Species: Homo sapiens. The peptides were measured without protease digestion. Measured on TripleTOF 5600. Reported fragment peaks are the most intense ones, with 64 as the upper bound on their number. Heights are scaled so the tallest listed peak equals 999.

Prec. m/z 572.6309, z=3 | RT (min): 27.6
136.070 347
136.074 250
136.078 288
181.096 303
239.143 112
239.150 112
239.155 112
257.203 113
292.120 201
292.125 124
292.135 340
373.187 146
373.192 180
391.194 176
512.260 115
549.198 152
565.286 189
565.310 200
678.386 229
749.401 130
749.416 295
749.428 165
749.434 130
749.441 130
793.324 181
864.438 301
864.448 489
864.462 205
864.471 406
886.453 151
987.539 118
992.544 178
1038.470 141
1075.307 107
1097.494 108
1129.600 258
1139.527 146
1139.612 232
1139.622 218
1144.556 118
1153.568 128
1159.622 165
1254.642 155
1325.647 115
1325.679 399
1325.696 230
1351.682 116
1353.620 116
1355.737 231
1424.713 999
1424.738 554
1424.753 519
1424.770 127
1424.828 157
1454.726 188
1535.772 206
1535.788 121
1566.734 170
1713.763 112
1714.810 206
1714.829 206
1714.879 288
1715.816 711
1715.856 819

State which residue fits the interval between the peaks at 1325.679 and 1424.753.
Here the gap is 99.074, a match for valine (V) with its residue mass of 99.068.

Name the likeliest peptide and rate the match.
YQVADFKDALARVYG
Assignment confidence: confident, 99%

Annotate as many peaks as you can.
immonium Y 136.074
b2 292.125
b3-H2O 373.187
b3 391.194
y5 565.310
y6 678.386
y7 749.428
y8 864.462
y9 992.544
b9 1038.470
y10 1139.622
y11 1254.642
y12 1325.679
y13 1424.753
y14-NH3 1535.788

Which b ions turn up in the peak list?
b2, b3 and b9.

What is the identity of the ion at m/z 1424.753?
m/z 1424.753 is labelled y13, which refers to the last 13 residues (VADFKDALARVYG), charge 1+.